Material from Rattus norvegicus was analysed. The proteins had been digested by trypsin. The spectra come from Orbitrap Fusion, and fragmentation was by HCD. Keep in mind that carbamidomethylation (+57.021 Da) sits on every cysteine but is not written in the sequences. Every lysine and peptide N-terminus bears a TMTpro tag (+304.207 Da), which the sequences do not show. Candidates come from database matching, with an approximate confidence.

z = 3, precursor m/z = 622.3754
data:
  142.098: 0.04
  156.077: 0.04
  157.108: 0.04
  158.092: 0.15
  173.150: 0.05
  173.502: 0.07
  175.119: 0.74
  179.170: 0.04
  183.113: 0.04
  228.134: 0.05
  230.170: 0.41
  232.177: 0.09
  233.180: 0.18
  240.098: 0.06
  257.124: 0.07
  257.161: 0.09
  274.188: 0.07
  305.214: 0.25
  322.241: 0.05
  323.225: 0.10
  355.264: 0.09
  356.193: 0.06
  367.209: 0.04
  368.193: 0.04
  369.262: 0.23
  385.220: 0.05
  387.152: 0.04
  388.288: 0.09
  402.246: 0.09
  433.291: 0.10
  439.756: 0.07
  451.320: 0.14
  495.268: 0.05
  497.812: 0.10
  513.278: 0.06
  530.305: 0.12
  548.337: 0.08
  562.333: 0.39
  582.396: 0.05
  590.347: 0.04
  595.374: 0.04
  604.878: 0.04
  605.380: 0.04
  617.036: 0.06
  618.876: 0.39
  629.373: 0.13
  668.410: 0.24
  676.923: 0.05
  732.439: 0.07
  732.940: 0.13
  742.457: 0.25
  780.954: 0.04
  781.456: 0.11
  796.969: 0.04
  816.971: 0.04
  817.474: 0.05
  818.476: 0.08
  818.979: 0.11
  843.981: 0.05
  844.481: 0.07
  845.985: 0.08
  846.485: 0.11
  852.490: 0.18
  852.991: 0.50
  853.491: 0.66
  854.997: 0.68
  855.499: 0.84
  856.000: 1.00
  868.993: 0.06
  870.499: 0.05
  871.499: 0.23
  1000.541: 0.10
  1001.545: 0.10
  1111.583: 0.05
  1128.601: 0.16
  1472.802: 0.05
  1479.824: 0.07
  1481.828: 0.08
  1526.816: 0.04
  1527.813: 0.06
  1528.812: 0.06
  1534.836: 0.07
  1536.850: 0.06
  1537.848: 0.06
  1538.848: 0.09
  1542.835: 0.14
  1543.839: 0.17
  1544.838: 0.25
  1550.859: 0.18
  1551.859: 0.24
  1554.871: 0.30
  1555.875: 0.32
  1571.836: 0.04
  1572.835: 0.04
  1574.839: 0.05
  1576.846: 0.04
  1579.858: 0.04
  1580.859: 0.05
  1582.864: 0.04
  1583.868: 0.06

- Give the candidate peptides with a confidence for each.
  1. KQEELVQQVR (0.99)

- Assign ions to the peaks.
  175.119  y1
274.188  y2
402.246  y3
530.305  y4
629.373  y5
742.457  y6
871.499  y7
1000.541  y8
1128.601  y9
369.262  b1++
433.291  b2++
497.812  b3++
562.333  b4++
618.876  b5++
668.410  b6++
732.439  b7++
157.108  y1-H2O
158.092  y1-NH3
257.161  y2-NH3
385.220  y3-NH3
513.278  y4-NH3
853.491  y7-H2O
1111.583  y9-NH3
356.193  int(VQQ)
387.152  int(QEE)
305.214  tag ion
732.940  b7++ 13C
1001.545  y8 13C